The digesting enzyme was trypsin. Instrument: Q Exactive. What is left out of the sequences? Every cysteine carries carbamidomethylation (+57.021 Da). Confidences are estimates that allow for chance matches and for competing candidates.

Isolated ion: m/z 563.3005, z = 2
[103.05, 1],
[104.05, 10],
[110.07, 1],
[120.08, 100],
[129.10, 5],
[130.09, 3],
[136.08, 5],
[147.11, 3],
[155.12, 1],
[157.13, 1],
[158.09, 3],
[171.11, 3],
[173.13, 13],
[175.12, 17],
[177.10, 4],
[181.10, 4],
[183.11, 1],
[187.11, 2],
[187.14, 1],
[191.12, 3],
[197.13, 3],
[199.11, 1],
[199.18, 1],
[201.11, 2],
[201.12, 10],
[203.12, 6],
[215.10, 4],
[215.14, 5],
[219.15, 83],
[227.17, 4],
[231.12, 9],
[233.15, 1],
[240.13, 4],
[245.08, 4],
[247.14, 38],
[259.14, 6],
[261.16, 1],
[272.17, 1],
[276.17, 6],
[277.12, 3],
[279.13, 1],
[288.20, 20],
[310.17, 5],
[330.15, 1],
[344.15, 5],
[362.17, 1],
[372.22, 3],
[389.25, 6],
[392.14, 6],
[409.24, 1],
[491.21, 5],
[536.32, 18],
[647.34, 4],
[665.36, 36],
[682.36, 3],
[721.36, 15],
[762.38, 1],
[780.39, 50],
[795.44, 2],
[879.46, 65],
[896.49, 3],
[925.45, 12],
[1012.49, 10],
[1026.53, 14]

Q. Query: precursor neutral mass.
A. 1124.586 Da, which is the difference m/z − 1.00728 multiplied by 2.

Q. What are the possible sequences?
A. VFVDEFITR, 99%

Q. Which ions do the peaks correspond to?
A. imm. F (120.08); y1-NH3 (158.09); y1 (175.12); int(VD-CO) (187.11); int(IT-CO) (187.14); int(IT-H2O) (197.13); int(VD) (215.10); int(IT) (215.14); a2 (219.15); int(DE) (245.08); b2 (247.14); y2-NH3 (259.14); int(FI) (261.16); y2 (276.17); int(EF) (277.12); int(VDE) (344.15); int(FVD) (362.17); y3-NH3 (372.22); y3 (389.25); int(DEF) (392.14); int(FVDE) (491.21); y4 (536.32); y5-H2O (647.34); y5 (665.36); y6-H2O (762.38); y6 (780.39); y7 (879.46); y8 (1026.53)

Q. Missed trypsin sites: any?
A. No site was missed.